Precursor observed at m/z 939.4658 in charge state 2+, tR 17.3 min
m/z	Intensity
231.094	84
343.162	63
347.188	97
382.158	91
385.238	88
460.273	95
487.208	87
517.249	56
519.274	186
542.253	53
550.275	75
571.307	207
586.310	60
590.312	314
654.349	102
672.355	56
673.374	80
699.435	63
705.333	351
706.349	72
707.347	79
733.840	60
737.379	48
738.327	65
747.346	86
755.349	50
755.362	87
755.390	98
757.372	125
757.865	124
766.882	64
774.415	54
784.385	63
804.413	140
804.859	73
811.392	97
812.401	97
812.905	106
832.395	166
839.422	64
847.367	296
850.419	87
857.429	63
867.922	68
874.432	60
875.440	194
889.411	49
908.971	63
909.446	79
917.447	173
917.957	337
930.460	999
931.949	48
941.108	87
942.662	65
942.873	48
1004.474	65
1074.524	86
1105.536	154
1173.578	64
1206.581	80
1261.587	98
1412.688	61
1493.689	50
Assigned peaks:
347.188  y3 +AEK
519.274  y5 +AT
590.312  y6 +A
705.333  y7 +D
804.413  y8 +V
875.440  y9 +A
1004.474  y10 +E
1105.536  y11 +T
1206.581  y12 +T
1493.689  y15 +GET
747.346  y15++
811.392  y16++ +K
867.922  y17++ +L
385.238  b3 +(ac)-TLK
571.307  b5 +GE
672.355  b6 +T
874.432  b8 +TT
1074.524  b10 +EA
1173.578  b11 +V
738.327  y15-H2O++
654.349  b6-H2O
755.390  b7-H2O
857.429  b8-NH3
1412.688  b14-H2O
707.347  b14-NH3++
757.372  b15-H2O++
757.865  b15-NH3++
930.460  precursor-H2O++
231.094  int ET
Putative IDs:
1. (ac)-TLKGETTTEAVDAATAEK | 85%
Modifications: acetylation on the N-terminus | Formula: C78H132N20O33 | Calculated monoisotopic mass: 1876.9266 Da | Precursor mass error: -5.1 ppm | Bond coverage: 13 of 17 | From protein: Immunoglobulin G-binding protein G (spg, P06654) | Position in protein: 237-254 | Organism: Streptococcus sp. | Order taken from the database: G4-E5, A14-T15, A16-K18

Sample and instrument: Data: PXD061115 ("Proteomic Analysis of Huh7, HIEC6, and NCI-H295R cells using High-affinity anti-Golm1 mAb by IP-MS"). The sample comes from Homo sapiens. Cleavage enzyme: trypsin. The instrument used was Bruker Daltonics timsTOF series.